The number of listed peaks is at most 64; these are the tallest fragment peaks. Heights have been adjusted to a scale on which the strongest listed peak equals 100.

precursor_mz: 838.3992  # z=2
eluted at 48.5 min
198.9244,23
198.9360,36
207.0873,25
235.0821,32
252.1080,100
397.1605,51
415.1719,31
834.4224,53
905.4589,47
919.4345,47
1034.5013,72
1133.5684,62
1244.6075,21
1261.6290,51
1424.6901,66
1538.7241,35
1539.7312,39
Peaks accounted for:
y6 834.4224
y7 +A 905.4589
y8 +E 1034.5013
y9 +V 1133.5684
y10 +Q 1261.6290
y11 +Y 1424.6901
y12 +N 1538.7241
b2 +HN 252.1080
b3 +Y 415.1719
y10-NH3 1244.6075
b2-NH3 235.0821
b3-H2O 397.1605
y12 M+1 1539.7312
Proposed sequence: HNYQVEAPFTWQR
Posterior probability: 98%
Modified residues: none
Elemental formula: C77H106N22O21
Calculated monoisotopic mass: 1674.7903 Da
Mass error: -3.8 ppm
Intensity explained: 83%
Bond coverage: 7 of 12
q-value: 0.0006
Protein match: BoLa class II histocompatibility antigen, DQB*0101 beta chain (BoLA-DQB, Q9TVC8)
Precursor neutral mass: 1674.784 Da

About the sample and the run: In terms of species, the sample is from Bos taurus. Conditions of this sample: strain: TBL20 (BL20 infected with Theileria annulata Hissar); material: extracellular vesicles from culture supernatant; treatment: Theileria annulata infection; time: 12 hours conditioning; medium: RPMI with 20% EV-depleted fetal calf serum; extract: ultracentrifugation EV pellet, tryptic digest. The sample was digested using trypsin. The mass spectrometer used for acquisition was Q Exactive.